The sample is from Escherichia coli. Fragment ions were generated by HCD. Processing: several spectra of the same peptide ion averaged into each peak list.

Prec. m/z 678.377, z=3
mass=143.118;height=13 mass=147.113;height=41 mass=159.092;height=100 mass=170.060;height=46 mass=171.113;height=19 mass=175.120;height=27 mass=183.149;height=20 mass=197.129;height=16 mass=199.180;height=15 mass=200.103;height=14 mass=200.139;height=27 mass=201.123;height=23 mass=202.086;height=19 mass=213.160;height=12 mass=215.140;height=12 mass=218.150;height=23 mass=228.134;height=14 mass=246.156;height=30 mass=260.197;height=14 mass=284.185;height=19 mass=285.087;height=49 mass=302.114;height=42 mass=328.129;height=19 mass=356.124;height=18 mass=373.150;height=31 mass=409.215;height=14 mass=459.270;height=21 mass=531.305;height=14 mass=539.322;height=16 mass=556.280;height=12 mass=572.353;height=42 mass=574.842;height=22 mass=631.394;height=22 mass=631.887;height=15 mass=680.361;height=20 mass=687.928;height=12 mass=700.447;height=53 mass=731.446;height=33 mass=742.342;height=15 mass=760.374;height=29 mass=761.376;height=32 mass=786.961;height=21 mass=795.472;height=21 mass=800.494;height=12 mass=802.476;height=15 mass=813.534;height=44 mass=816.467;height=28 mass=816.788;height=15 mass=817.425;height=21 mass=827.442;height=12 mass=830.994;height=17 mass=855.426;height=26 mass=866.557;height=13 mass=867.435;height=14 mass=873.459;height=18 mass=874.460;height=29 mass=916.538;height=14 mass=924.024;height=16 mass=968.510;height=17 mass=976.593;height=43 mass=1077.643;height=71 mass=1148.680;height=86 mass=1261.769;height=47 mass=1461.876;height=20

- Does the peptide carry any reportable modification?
  No modifications to list.

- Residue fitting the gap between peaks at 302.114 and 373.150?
  The peaks are 71.036 apart, matching alanine (A) with residue mass 71.037.

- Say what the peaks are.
  175.120: y_1 +R | 246.156: y_2 +A | 459.270: y_4 +NV | 572.353: y_5 +L | 700.447: y_6 +K | 813.534: y_7 +I | 976.593: y_8 +Y | 1077.643: y_9 +T | 539.322: y_9++ | 1148.680: y_10 +A | 574.842: y_10++ | 1261.769: y_11 +L | 631.394: y_11++ | 687.928: y_12++ +L | 1461.876: y_13 +S | 731.446: y_13++ | 795.472: y_14++ +Q | 830.994: y_15++ +A | 924.024: y_17++ +DA | 302.114: b_2 +WD | 373.150: b_3 +A | 786.961: y_14-NH3++ | 867.435: b_8-H2O | 143.118: int VA-CO | 171.113: int VA | 200.103: int AQ | 200.139: int LN-CO | 201.123: int SL | 228.134: int LN | 159.092: immonium W | 631.887: y_11++ isotope

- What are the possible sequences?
  WDAAQSLLATYIKLNVAR
Confidence: secure, 99%
Could also be: none